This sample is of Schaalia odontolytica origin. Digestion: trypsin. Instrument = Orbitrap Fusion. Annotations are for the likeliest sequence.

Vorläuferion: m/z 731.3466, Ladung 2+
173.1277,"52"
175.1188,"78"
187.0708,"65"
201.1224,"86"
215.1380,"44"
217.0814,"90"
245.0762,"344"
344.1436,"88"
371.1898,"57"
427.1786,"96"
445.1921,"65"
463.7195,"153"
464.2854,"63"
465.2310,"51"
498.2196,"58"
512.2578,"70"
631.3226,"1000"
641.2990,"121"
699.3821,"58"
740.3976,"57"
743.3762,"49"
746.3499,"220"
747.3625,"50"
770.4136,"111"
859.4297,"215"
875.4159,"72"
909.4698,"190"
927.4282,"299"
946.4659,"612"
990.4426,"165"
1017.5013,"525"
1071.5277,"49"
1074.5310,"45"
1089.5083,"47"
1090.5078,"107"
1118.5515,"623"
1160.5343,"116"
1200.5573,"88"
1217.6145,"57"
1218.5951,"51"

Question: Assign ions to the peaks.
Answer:
internal VT-CO	173.1277
y_1	175.1188
internal VT	201.1224
a_2	217.0814
b_2	245.0762
b_3	344.1436
b_4-H2O	427.1786
b_4	445.1921
b_5-H2O	498.2196
y_5	631.3226
y_6	746.3499
y_7	859.4297
y_8	946.4659
y_9	1017.5013
y_10	1118.5515
y_11	1217.6145

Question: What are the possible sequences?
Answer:
1. DEVTASLDPEMVR (99%)